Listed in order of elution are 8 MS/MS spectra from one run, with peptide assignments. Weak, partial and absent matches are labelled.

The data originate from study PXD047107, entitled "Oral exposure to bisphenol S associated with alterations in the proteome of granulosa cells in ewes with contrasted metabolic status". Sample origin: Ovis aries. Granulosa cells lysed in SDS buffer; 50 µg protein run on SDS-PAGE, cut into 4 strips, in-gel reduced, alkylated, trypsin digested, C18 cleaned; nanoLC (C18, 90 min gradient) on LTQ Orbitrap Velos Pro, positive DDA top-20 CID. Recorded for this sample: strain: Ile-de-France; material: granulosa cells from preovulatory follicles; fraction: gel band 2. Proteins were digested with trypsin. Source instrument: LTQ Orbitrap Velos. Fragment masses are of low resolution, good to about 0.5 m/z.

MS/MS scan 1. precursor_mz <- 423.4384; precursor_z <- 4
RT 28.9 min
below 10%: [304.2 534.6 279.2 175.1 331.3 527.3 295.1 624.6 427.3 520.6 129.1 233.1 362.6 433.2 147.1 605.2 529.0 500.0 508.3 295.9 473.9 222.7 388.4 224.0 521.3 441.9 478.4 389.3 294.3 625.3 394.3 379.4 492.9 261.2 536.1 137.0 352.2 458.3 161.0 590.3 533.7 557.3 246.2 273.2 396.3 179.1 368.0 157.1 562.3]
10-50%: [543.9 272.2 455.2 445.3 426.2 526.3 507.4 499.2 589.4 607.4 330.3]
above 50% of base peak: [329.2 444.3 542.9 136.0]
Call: IFRDGEESGAYDGPR with a sodium ion in place of a proton (+21.982 Da); the site is not settled
Confidence: 90%
Alternative assignments: none
Peak assignments: 329.2 (y3); 444.3 (y4); 542.9 (b10^2); 136.0 (Imm-Y); 272.2 (y2); 445.3 (y4 13C); 426.2 (y4-H2O or b7-H2O^2); 507.4 (b9^2); 589.4 (b5); 607.4 (y5); 304.2 (y5^2); 175.1 (y1); 261.2 (b2)

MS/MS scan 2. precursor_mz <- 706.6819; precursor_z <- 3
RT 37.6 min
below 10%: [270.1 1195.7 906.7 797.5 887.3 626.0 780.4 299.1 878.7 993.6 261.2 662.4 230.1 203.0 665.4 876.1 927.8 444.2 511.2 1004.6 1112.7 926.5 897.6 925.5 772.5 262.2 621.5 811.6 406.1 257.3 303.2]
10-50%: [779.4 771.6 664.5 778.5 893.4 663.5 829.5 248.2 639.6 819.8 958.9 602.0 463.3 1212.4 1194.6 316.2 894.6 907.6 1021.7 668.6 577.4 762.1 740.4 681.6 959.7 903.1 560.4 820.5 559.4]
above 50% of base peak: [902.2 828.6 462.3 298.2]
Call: DSLFNYQKTNKDSN[Deamidated]TLTK
Confidence: 85%
Alternative assignments: DSLFNYQKTN[Deamidated]KDSNTLTK, probability 10%
Bonds covered: 12 of 17
Peak assignments, taking the likeliest candidate: 902.2 (y15^2); 828.6 (y14^2); 462.3 (y4); 298.2 (b3-H2O); 779.4 (y7); 771.6 (y13^2 or b13^2); 664.5 (y6); 248.2 (y2); 639.6 (y16^3); 958.9 (y16^2); 602.0 (y15^3); 316.2 (b3); 907.6 (y8); 1021.7 (y9); 668.6 (y17^3); 577.4 (y5 or b5); 740.4 (b6); 560.4 (y5-NH3 or b5-NH3); 559.4 (y5-H2O or b5-H2O); 626.0 (y11^2); 780.4 (y7 13C); 203.0 (b2); 665.4 (y6 13C); 511.2 (y9^2); 1004.6 (y9-NH3)

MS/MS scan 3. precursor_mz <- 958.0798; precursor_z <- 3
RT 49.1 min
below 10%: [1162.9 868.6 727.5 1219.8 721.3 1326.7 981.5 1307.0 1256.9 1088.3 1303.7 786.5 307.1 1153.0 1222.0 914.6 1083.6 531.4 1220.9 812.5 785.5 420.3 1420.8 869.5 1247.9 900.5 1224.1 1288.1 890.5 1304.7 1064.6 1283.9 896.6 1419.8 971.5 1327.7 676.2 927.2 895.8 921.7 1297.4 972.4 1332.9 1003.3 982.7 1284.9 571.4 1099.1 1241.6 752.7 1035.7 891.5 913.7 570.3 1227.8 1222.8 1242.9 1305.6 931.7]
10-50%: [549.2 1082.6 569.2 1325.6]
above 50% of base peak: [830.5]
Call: TC[Carbamidomethyl]VADESHAGC[Carbamidomethyl]DKSLHTLFGDELC[Carbamidomethyl]K plus a sodium ion in place of a proton (+21.982 Da), site not determined
Confidence: 90%
Alternative assignments: none
Peak assignments: 549.2 (y4); 1082.6 (y9); 1325.6 (b12); 1162.9 (b21^2); 868.6 (y7); 727.5 (b13^2); 1219.8 (y10); 721.3 (y6); 1326.7 (b12 13C); 981.5 (y8); 307.1 (y2); 1083.6 (y9 13C); 531.4 (y4-H2O); 1220.9 (y10 13C); 420.3 (y3); 1420.8 (y12 13C); 869.5 (y7 13C); 900.5 (b8); 1064.6 (y9-H2O); 1419.8 (y12); 971.5 (b9); 676.2 (b6); 1332.9 (y11); 982.7 (y8 13C); 1099.1 (y19^2)

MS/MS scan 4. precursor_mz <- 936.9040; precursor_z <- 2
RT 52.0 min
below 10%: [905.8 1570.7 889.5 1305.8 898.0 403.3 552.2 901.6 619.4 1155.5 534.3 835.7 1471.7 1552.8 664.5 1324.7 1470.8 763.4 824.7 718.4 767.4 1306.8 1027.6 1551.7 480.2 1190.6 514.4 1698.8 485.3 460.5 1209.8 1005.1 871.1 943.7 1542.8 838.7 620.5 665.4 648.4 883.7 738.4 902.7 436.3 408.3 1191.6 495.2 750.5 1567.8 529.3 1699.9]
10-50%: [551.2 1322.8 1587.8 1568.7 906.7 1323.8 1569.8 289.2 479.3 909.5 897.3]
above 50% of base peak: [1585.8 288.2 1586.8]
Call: unknown

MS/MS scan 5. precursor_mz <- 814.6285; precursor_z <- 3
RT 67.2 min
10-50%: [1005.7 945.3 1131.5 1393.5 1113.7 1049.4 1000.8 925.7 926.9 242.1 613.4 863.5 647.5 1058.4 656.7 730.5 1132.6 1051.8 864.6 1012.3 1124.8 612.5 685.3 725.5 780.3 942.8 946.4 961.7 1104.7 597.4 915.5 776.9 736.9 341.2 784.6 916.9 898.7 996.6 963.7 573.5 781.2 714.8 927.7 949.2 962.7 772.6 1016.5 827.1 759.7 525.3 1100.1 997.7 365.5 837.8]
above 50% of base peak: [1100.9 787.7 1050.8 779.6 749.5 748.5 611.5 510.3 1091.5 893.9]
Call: SEDGSDC[Carbamidomethyl]GDADFDWDHTFSTR + a sodium ion in place of a proton (+21.982 Da) (site open)
Confidence: 90%
Alternative assignments: none
Peak assignments: 749.5 (y12^2); 748.5 (y6); 611.5 (y5); 510.3 (y4); 945.3 (b9); 1131.5 (b11); 1393.5 (b13); 1113.7 (y19^2); 1049.4 (y8); 613.4 (b6); 863.5 (y7); 656.7 (y10^2); 1132.6 (b11 13C); 612.5 (y5 13C); 946.4 (b9 13C); 915.5 (y15^2); 1016.5 (y17^2 or b10); 525.3 (y8^2)

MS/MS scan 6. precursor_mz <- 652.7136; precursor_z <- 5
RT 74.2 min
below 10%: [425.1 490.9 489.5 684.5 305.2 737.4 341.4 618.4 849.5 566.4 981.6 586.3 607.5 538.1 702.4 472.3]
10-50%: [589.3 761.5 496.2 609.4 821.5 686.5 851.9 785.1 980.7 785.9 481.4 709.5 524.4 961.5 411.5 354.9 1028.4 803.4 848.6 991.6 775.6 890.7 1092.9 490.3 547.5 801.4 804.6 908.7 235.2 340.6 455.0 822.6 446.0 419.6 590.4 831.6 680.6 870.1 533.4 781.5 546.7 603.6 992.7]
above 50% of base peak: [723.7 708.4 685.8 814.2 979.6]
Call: C[Propionamide]SPHLVLSALLSDNHGATYAFSENHYWR
Confidence: 70%
Alternative assignments: none
Peak assignments: 723.7 (y18^3); 708.4 (b6); 685.8 (y17^3); 814.2 (y21^3); 979.6 (b9); 761.5 (b14^2 or y19^3); 496.2 (b4); 609.4 (b5); 821.5 (b7); 851.9 (y22^3); 785.1 (y20^3); 980.7 (b9 13C); 709.5 (b6 13C); 524.4 (y3); 961.5 (b9-H2O); 411.5 (b7^2); 354.9 (b6^2); 991.6 (y7); 775.6 (y5); 801.4 (y13^2); 908.7 (b8); 455.0 (b8^2); 822.6 (b7 13C); 870.1 (y14^2); 603.6 (b11^2); 992.7 (y7 13C); 305.2 (b5^2); 737.4 (y11^2)

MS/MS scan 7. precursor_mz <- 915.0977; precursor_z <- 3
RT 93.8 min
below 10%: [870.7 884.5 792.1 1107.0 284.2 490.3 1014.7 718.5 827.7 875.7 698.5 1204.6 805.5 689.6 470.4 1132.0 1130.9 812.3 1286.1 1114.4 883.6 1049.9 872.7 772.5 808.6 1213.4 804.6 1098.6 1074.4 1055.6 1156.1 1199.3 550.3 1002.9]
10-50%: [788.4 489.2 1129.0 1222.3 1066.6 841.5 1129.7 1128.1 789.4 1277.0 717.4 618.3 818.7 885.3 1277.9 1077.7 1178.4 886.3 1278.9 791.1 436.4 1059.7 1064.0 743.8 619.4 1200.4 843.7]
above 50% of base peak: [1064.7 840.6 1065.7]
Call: STLSVTC[Carbamidomethyl]LVTGFYPDYIAVEWQR with a calcium ion in place of two protons (+37.947 Da) (unlocalised)
Confidence: 40%
Alternative assignments: none
Peak assignments: 1064.7 (y8); 840.6 (b15^2); 1065.7 (y8 13C); 788.4 (y6); 489.2 (y3); 1128.1 (b20^2); 789.4 (y6 13C); 717.4 (y5); 618.3 (y4); 1178.4 (y19^2); 884.5 (y7-NH3); 284.2 (b3-H2O); 490.3 (y3 13C); 718.5 (y5 13C); 470.4 (b5-H2O)

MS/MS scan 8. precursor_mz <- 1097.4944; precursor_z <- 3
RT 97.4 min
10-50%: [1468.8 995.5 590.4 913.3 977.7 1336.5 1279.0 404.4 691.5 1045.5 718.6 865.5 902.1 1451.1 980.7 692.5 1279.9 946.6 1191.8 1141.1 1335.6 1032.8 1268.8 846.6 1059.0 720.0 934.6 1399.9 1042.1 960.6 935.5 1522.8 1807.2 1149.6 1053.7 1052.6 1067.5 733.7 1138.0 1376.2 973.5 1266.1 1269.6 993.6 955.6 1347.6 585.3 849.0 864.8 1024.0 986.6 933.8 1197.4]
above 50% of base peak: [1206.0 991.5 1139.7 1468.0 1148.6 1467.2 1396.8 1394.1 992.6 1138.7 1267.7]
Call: unidentified